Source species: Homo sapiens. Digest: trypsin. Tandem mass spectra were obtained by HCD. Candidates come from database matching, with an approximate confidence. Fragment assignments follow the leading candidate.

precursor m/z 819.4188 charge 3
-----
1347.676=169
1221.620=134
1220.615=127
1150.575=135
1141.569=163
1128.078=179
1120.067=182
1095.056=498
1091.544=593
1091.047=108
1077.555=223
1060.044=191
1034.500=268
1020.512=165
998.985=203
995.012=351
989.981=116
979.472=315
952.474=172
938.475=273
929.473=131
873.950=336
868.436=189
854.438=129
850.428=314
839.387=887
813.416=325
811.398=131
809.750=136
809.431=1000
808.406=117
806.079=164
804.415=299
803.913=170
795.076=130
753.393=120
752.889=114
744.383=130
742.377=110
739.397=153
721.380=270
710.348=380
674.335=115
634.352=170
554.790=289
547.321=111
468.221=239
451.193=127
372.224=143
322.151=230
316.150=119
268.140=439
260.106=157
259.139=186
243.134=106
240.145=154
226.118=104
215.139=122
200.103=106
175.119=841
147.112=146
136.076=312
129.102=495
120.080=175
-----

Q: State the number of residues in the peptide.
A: 21 residues in total.

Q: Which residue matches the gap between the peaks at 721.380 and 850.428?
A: Taking the difference yields 129.048, in agreement with glutamate (E), residue mass 129.043.

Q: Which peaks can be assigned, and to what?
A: 175.119 = y(1) +R, 547.321 = y(5), 634.352 = y(6) +S, 721.380 = y(7) +S, 850.428 = y(8) +E, 979.472 = y(9) +E, 1220.615 = y(11) +QL, 752.889 = y(13)^2 +RQ, 809.431 = y(14)^2 +L, 873.950 = y(15)^2 +E, 938.475 = y(16)^2 +E, 995.012 = y(17)^2 +L, 1095.056 = y(19)^2 +AE, 268.140 = b(2) +[-17.0265]-QR, 468.221 = b(4) +AE, 710.348 = b(6) +LE, 839.387 = b(7) +E, 952.474 = b(8) +L, 554.790 = b(9)^2 +R, 739.397 = b(12)^2 +QQL, 803.913 = b(13)^2 +E, 868.436 = b(14)^2 +E, 998.985 = b(17)^2 +SSS, 1034.500 = b(18)^2 +A, 1091.047 = b(19)^2 +L, 1141.569 = b(20)^2 +T, 259.139 = y(2)-17, 372.224 = y(3)-17, 744.383 = y(13)-17^2, 929.473 = y(16)-18^2, 322.151 = b(3)-17, 451.193 = b(4)-17, 1091.544 = b(9)-17, 1347.676 = b(11)-17, 674.335 = b(11)-17^2, 989.981 = b(17)-18^2, 240.145 = a(2), 811.398 = a(7), 813.416 = precursor-18^3, 215.139 = LT internal, 243.134 = EL internal, 753.393 = y(13)^2 13C, 804.415 = b(13)^2 13C, 1221.620 = y(11) 13C

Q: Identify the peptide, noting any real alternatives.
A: [-17.0265]-QRAELEELRQQLEESSSALTR
Match confidence: very strong

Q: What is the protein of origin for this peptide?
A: Centrosomal protein of 131 kDa (CEP131, Q9UPN4), residues 814 to 834.

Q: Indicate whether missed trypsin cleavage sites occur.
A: 2, namely after R2 and R9.